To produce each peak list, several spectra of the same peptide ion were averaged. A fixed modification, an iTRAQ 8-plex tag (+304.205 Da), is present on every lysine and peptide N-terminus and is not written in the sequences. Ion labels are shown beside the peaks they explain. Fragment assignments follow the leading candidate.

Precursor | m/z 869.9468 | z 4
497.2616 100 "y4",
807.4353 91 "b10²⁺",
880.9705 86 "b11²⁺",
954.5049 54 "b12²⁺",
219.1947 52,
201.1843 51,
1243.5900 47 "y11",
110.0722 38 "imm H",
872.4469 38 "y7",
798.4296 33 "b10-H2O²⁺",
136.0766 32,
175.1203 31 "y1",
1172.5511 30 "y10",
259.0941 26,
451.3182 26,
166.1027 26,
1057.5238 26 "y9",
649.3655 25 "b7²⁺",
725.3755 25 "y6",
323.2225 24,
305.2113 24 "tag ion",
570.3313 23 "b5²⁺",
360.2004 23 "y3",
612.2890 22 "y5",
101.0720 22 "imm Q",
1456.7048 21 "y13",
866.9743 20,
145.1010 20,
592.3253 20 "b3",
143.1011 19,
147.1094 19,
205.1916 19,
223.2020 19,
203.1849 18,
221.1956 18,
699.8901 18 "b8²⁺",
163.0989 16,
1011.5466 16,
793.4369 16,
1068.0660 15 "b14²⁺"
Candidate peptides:
  TADKDSATSQFFINVADNAFLDHGQR [near certain]
PTMs: only the fixed ones
Protein: Peptidyl-prolyl cis-trans isomerase A (ppiA, P0AFL3)
Taxon: Escherichia coli
Order not shown by the fragments: T1-D3, K4-D5, S6-A7, S9-Q10, N18-A19, G24-Q25

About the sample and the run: The sample was taken from Escherichia coli. Peptide fragmentation: HCD.